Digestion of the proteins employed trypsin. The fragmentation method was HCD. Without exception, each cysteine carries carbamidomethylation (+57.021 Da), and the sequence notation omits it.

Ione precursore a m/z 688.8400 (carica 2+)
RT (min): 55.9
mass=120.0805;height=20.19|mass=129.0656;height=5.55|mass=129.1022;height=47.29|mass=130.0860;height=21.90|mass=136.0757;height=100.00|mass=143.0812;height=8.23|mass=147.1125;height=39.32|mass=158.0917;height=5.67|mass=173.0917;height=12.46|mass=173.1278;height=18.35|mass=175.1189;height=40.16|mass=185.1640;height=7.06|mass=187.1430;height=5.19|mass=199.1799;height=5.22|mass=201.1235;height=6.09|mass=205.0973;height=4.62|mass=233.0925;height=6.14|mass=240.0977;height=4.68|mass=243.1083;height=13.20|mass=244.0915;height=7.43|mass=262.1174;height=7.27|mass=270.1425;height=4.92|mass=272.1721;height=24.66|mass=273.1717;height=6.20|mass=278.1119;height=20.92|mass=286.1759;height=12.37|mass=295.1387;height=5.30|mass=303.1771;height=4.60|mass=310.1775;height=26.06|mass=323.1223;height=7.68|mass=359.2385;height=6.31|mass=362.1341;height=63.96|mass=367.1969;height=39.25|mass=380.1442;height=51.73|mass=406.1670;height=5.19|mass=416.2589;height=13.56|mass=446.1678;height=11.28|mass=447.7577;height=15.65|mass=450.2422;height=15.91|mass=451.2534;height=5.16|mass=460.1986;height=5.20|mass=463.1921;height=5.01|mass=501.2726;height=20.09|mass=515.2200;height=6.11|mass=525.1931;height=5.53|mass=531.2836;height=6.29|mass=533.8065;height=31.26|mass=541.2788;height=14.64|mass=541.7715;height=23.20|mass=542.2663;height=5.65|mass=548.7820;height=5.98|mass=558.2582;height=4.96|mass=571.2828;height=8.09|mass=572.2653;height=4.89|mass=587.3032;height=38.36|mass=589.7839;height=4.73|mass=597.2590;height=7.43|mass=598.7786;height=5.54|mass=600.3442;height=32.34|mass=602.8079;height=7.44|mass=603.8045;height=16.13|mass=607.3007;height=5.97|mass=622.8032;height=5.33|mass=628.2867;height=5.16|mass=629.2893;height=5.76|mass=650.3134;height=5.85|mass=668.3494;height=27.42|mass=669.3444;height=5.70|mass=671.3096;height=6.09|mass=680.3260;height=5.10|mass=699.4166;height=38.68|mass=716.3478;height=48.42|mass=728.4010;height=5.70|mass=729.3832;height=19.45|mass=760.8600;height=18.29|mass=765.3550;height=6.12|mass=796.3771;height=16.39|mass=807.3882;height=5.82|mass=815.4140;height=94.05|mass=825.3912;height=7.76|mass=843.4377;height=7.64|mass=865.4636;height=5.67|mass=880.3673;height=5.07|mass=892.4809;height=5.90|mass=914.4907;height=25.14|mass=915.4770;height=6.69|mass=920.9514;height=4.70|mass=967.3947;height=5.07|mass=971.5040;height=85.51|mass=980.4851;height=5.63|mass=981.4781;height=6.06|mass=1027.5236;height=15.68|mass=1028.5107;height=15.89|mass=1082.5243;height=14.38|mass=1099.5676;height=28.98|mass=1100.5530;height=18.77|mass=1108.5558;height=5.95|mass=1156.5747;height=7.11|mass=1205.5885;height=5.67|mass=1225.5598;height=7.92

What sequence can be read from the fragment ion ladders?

Neutral mass 1375.665 Da (precursor m/z 688.8400, 2+).

For the y series, read from the C-terminus and start from water plus a proton (19.018):
y1 175.1189: +156.1011 = R
y2 303.1771: +128.0582 = Q
y3 450.2422: +147.0651 = F
y4 587.3032: +137.0610 = H
y5 716.3478: +129.0446 = E
y6 815.4140: +99.0662 = V
y7 914.4907: +99.0767 = V
y8 971.5040: +57.0133 = G
y9 1099.5676: +128.0636 = Q
Remainder from the last y ion to MH+: 277.11 = a gap, perhaps N + Y

b fragments, read from the N-terminus, starting with one proton (1.007):
b2 278.1119: +277.1046 = a gap, perhaps N + Y
b3 406.1670: +128.0551 = Q
b4 463.1921: +57.0251 = G

These steps get as far as <277.1046>QGVVEHFQR, leaving the gaps open.

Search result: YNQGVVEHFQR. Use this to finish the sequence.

YN accounts for the 277.1046 gap (calc. 277.106).
Peptide mass: 1375.663 Da (calculated).

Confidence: very strong
Assignments:
- Imm-F, 120.0805
- Imm-Y, 136.0757
- y1-NH3, 158.0917
- y1, 175.1189
- b2, 278.1119
- y2, 303.1771
- b3, 406.1670
- b4-NH3, 446.1678
- y3, 450.2422
- b4, 463.1921
- y9-H2O++, 541.2788
- y9-NH3++, 541.7715
- y4, 587.3032
- y10++, 607.3007
- prec-NH3++, 680.3260
- y5, 716.3478
- y6, 815.4140
- y7, 914.4907
- y8, 971.5040
- y9-NH3, 1082.5243
- y9, 1099.5676